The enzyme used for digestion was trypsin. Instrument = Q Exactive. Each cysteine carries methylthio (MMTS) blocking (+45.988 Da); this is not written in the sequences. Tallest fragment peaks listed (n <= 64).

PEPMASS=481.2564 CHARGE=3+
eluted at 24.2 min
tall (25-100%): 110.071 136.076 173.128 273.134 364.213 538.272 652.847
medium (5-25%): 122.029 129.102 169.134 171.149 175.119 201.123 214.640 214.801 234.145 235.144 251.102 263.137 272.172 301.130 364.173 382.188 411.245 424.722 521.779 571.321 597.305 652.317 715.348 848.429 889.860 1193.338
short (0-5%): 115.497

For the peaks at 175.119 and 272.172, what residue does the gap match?
Observed difference: 97.053. Matching residue: proline (P). Residue mass: 97.053.

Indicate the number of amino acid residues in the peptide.
A total of 12 residues.

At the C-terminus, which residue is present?
R, arginine.

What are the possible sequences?
HYVVTDIADRPR - 99%

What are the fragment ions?
int(VT-CO) 173.128 | H immonium 110.071 | Y immonium 136.076 | y6++ 364.213 | y11++ 652.847 | a2 273.134 | b2 301.130 | y10++ 571.321 | int(YV-CO) 235.144 | y1 175.119 | int(VT) 201.123 | y3++ 214.640 | b6 715.348 | y2 272.172 | int(YV) 263.137 | y9++ 521.779 | y5-NH3 597.305 | b3-H2O 382.188 | y3-NH3 411.245

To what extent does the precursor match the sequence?
m/z (calc) = 481.2564; error = 0.0 ppm.

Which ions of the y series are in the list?
y1, y2, y3, y6, y9, y10 and y11.

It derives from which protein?
Protein anoxia up-regulated (LOC103513598, A0A1S3D8S7), residues 11 to 22.